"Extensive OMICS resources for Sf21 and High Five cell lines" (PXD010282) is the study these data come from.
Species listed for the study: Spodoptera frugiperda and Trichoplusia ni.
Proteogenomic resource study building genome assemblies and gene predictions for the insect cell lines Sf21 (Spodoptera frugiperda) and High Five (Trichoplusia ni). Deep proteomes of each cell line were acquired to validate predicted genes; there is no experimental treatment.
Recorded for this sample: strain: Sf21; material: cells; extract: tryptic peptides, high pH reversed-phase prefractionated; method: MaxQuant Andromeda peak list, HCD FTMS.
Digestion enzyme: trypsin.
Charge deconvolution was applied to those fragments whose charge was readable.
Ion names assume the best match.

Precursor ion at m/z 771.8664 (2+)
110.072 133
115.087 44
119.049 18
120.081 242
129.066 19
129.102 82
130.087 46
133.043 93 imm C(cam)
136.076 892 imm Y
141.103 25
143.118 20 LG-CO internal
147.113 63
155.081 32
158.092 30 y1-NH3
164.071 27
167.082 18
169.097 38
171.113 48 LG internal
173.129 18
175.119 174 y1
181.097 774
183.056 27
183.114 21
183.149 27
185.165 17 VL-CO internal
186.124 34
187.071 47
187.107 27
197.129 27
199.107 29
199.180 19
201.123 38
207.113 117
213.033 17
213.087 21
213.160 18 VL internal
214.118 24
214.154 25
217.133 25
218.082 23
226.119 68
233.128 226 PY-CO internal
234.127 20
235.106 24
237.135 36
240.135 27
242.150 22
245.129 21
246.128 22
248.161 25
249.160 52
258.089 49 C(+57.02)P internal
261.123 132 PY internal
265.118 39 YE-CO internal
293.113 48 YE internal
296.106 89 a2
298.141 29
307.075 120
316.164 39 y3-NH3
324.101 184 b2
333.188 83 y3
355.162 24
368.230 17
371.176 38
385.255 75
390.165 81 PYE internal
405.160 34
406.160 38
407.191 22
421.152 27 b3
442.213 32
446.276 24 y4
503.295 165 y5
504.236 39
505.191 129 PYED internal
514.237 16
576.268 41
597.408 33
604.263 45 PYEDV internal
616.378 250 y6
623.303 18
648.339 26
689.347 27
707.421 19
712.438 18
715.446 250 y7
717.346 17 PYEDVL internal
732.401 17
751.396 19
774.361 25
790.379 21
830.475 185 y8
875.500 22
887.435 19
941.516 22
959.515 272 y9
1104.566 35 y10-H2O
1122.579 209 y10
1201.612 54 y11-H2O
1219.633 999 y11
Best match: YC(+57.02)PYEDVLGIGTR (confidence 0.99)
PTMs: carbamidomethylation on C2 | Molecular formula: C68H103N17O22S | Calculated monoisotopic mass: 1541.7184 Da | Mass error: -0.1 ppm | Intensity explained: 60%